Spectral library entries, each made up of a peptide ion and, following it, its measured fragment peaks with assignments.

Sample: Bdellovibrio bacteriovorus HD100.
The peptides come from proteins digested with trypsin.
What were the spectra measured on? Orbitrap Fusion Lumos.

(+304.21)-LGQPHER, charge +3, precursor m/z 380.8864
110.071|14 "Imm-H"
175.119|33 "y1"
209.654|6
221.114|15 "y3²⁺"
226.822|79
229.168|8
235.119|22 "int. PH"
260.636|8 "y4-H2O²⁺"
269.640|24 "y4²⁺"
273.402|6
285.100|6
294.048|8
304.162|24 "y2"
305.215|42 "whole tag"
325.156|11 "y5-NH3²⁺"
344.662|10
375.211|19 "precursor-NH3³⁺"
390.305|16 "a1"
418.298|49 "b1"
424.193|15 "y3-NH3"
436.257|9
441.221|60 "y3"
475.320|67 "b2"
477.076|9
492.346|29
508.296|11
521.250|18 "y4-NH3"
538.272|100 "y4"
575.387|10 "a3"
603.379|24 "b3"
688.688|7
706.328|29 "y6-NH3"
723.354|24 "y6"
745.407|11
895.392|7
974.475|7
Confidence: very strong, 99%

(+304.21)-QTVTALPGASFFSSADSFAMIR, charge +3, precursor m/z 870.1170
120.080|13 "Imm-F"
155.081|14 "int. PG"
175.118|11 "y1"
198.123|3
207.112|4 "int. SF-CO"
226.118|19 "int. PGA"
226.818|13
235.106|5 "int. SF"
267.148|4
285.154|4
288.202|6 "y2"
295.139|29
313.149|14 "int. PGAS"
317.197|5
349.711|6
358.716|36
367.721|17
371.169|8
394.234|30
403.240|8
414.212|7
419.242|7 "y3"
432.222|7
433.271|16 "b1"
442.206|9
459.781|6
460.217|4 "int. PGASF"
490.277|8 "y4"
516.309|3 "b2-H2O"
534.319|24 "b2"
579.290|4
605.390|4 "a3"
615.376|4 "b3-H2O"
633.387|23 "b3"
637.346|6 "y5"
690.402|3
716.424|22 "b4-H2O"
724.378|36 "y6"
734.434|29 "b4"
761.445|3
777.476|7 "a5"
787.460|20 "b5-H2O"
804.466|3
805.471|98 "b5"
839.403|16 "y7"
845.894|5 "y16²⁺"
846.397|6 "y16²⁺ M+1"
890.561|7 "a6"
910.441|15 "y8"
917.557|3
918.554|100 "b6"
997.473|23 "y9"
1066.494|3 "y10-H2O"
1084.504|48 "y10"
1143.666|3 "b9"
1212.686|4 "b10-H2O"
1231.571|36 "y11"
1378.639|12 "y12"
1465.673|12 "y13"
1466.676|13 "y13 M+1"
1593.735|6 "y15"
1673.781|5
1690.781|19 "y16"
1691.785|27 "y16 M+1"
Confidence: very strong, 99%

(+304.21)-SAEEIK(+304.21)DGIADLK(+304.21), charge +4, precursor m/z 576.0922
201.123|6
202.081|5
226.822|68
233.180|4
242.278|3
243.432|4
267.069|3
282.707|4 "y2²⁺"
305.214|19 "whole tag"
331.213|6 "y3-H2O²⁺"
333.122|4
355.069|7
361.188|5
388.288|23
392.246|8 "b1"
405.313|5
435.288|6 "a2"
442.084|3
446.330|3
451.320|82 "y1"
461.304|6
463.283|31 "b2"
519.346|7
548.336|10 "int. K(+304.21)D"
564.404|27 "y2"
588.099|3
592.326|26 "b3"
605.356|13 "int. K(+304.21)DG"
624.875|6 "b6-H2O²⁺"
633.356|6
633.881|26 "b6²⁺"
661.420|14 "y3-H2O"
679.431|25 "y3"
691.391|25 "b7²⁺"
719.905|100 "b8²⁺"
721.368|60 "b4"
750.467|34 "y4"
762.450|9
776.447|12 "b9²⁺"
811.639|3
834.453|3 "b5"
862.482|13
869.481|11 "b11²⁺"
929.414|4
1581.851|4
1642.641|5
1802.079|4
2345.099|5
Confidence: very strong, 99%

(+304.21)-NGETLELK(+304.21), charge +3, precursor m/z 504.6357
215.139|6 "int. TL"
217.082|3
226.815|22
226.831|13
230.170|5
233.180|4
243.134|7 "int. LE"
268.111|5
294.650|2
299.062|9
301.059|5
305.214|11 "whole tag"
312.137|12
327.166|3
336.170|4
344.683|9
353.687|9
376.252|3
387.226|8
388.287|8
400.985|7
418.299|6
418.994|11
419.258|14 "b1"
433.273|8
450.318|7
451.320|100 "y1"
461.304|18
476.279|14 "b2"
520.305|3
522.356|5
531.384|5
558.451|2
564.404|50 "y2"
577.327|10 "a3"
605.321|47 "b3"
618.414|3
662.342|5
675.435|10 "y3-H2O"
678.375|6 "a4"
688.358|47 "b4-H2O"
693.446|20 "y3"
697.455|7
706.369|64 "b4"
745.381|3
747.462|2
791.460|4 "a5"
801.438|3 "b5-H2O"
806.531|3 "y4"
819.452|14 "b5"
854.423|2
862.487|5
920.500|2 "a6"
948.495|14 "b6"
1304.065|2
1489.108|2
Confidence: very strong, 99%